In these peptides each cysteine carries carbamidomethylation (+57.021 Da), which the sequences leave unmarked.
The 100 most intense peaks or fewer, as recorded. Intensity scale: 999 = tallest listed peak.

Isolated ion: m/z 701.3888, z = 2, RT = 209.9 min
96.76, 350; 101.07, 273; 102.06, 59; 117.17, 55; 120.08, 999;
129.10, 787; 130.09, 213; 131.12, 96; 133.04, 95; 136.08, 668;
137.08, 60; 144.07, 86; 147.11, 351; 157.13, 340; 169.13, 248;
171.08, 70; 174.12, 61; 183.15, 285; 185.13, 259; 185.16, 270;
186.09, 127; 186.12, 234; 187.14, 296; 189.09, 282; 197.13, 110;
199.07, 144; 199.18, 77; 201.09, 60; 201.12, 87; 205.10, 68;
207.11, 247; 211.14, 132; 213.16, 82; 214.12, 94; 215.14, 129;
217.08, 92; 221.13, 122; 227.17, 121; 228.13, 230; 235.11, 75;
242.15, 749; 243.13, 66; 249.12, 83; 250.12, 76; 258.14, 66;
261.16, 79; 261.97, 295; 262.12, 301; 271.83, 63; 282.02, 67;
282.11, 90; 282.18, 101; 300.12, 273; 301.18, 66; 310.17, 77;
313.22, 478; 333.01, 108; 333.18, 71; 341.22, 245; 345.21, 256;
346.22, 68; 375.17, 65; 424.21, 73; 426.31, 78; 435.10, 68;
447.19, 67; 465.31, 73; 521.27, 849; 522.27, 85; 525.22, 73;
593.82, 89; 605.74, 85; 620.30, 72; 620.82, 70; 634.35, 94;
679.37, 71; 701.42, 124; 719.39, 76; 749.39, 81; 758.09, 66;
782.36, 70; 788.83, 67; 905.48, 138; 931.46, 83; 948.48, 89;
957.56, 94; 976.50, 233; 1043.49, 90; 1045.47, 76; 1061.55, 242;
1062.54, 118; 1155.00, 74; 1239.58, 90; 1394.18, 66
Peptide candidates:
- LAGVLQADIPNYK [99%]
Chemical formula: C64H104N16O19 | Theoretical neutral mass: 1400.7664 Da | Matched intensity: 40% | Protein: Nuclear cap-binding protein subunit 1 (TRIADDRAFT_54475, B3RS52)
Annotated peaks: y4 = 521.27 | y1-H2O = 129.10 | b3 = 242.15 | imm Y = 136.08 | a4 = 313.22 | y1 = 147.11 | a2 = 157.13 | imm Q = 101.07 | b2 = 185.13 | b4 = 341.22 | y9 = 1061.55 | internal-AGV = 228.13 | y1-NH3 = 130.09 | y5 = 634.35 | y8 = 948.48 | y4+i = 522.27 | y8-NH3 = 931.46 | y6 = 749.39 | y2 = 310.17 | y3 = 424.21 | internal-PNY = 375.17 | imm Y+i = 137.08

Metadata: Species sampled: Trichoplax sp. H2. Sample details: material: whole animals. The peptides result from digestion with trypsin. The peptide ions were fragmented by HCD; the mass spectrometer was Q Exactive.